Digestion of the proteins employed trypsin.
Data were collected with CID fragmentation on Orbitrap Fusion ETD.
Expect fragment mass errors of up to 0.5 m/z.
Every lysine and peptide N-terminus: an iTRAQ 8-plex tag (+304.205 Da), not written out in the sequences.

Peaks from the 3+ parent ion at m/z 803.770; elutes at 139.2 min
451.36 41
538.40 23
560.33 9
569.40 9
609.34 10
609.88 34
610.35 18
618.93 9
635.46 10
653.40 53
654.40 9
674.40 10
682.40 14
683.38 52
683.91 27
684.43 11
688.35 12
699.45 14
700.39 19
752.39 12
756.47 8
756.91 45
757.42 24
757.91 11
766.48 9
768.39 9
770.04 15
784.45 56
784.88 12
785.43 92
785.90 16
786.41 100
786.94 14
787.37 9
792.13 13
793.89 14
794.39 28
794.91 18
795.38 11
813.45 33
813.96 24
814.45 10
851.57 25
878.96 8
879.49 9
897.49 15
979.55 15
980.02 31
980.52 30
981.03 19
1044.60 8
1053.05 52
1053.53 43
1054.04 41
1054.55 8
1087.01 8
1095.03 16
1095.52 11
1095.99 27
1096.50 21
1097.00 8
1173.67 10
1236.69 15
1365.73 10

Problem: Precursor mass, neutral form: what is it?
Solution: From (m/z − 1.00728) × 3 we get 2408.288 Da.

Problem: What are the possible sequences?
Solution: AVNYVGAGTVEFIMDSK
Match confidence: 99%

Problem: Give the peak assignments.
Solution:
- y1, 451.36
- y2, 538.40
- b9-H2O(2+), 560.33
- b9(2+), 569.40
- b10-H2O(2+), 609.88
- b10(2+), 618.93
- y3, 653.40
- y3+i, 654.40
- b11-H2O(2+), 674.40
- b11(2+), 683.38
- b4, 752.39
- b12(2+), 756.91
- y4-H2O, 766.48
- y4, 784.45
- b13(2+), 813.45
- b5, 851.57
- b14(2+), 878.96
- y5, 897.49
- b7, 979.55
- b16(2+), 980.02
- y6, 1044.60
- y7, 1173.67
- b10, 1236.69
- b11, 1365.73

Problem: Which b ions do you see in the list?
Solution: b4, b5, b7, b9, b10, b11, b12, b13, b14 and b16.

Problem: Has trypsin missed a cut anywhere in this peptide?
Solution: The peptide contains none.